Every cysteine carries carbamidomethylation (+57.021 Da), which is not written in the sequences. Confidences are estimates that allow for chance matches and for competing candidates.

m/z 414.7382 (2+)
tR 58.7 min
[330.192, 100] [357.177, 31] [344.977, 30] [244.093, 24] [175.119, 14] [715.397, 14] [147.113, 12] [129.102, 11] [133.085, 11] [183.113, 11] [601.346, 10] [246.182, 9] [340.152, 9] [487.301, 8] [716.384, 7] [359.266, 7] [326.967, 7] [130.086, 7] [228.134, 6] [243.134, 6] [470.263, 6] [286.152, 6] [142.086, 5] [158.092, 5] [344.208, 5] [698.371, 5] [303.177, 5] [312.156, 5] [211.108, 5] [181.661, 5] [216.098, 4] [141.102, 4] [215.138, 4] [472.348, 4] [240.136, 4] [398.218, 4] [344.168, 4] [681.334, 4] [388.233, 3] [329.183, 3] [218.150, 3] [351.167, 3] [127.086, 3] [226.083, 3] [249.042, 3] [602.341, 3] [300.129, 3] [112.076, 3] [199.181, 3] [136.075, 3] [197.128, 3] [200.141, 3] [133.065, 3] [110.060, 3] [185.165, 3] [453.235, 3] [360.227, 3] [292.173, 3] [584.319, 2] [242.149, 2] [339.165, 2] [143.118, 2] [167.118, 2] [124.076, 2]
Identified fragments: 175.119 is y_1, 303.177 is y_2, 487.301 is y_4, 601.346 is y_5, 715.397 is y_6, 228.134 is b_2, 158.092 is y_1-NH3, 286.152 is y_2-NH3, 470.263 is y_4-NH3, 584.319 is y_5-NH3, 698.371 is y_6-NH3, 211.108 is b_2-NH3, 200.141 is a_2
Likeliest peptide: INNALQR (0.98)
Calculated monoisotopic mass: 827.4613 Da | Mass error: +0.6 ppm | Share of listed intensity explained: 18% | Bonds covered: 5 of 6 | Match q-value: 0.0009

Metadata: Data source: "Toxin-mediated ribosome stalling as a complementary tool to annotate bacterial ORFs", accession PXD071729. Species sampled: Mycobacterium tuberculosis H37Rv. The proteins were cleaved with trypsin. Measurements were performed with Orbitrap Eclipse as the instrument.